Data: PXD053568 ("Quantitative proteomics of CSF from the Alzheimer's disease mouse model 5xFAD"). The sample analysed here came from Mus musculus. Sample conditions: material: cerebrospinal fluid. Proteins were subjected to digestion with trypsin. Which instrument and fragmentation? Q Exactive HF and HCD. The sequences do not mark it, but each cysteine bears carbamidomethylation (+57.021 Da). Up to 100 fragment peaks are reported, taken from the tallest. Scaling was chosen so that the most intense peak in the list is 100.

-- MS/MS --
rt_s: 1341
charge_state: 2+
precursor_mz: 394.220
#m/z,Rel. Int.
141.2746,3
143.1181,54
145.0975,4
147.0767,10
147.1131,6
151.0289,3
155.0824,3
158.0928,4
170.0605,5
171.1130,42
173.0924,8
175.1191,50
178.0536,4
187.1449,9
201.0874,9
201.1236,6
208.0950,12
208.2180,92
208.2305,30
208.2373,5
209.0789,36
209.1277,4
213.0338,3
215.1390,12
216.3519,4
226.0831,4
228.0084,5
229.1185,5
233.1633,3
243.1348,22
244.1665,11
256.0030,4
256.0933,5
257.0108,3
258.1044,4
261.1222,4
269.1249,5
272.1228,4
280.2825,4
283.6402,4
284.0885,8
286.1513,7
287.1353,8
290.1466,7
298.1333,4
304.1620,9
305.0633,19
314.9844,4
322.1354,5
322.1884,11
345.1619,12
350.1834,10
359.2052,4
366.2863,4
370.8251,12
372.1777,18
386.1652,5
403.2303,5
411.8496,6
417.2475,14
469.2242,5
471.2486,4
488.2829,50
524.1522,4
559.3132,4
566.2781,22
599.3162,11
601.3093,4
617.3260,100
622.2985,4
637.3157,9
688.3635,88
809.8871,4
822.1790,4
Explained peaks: y1 at 175.12; y2 at 304.16; y3 at 417.25; y4 at 488.28; y5 at 617.33; y6 at 688.36; b2 at 171.11; y1-NH3 at 158.09; y2-H2O at 286.15; y2-NH3 at 287.14; y5-H2O at 599.32; a2 at 143.12; AE-CO internal at 173.09; AE internal at 201.09; LE-CO internal at 215.14; LE internal at 243.13; AEA internal at 272.12
Candidate sequences:
#1 VAEALER | 99%
Mods: none
Molecular formula: C33H58N10O12
Calculated monoisotopic mass: 786.4236 Da
Bond coverage: 6 of 6
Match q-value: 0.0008
Precursor neutral mass: 786.425 Da
Cleavage: one end was not made by the enzyme
Order taken from the database: none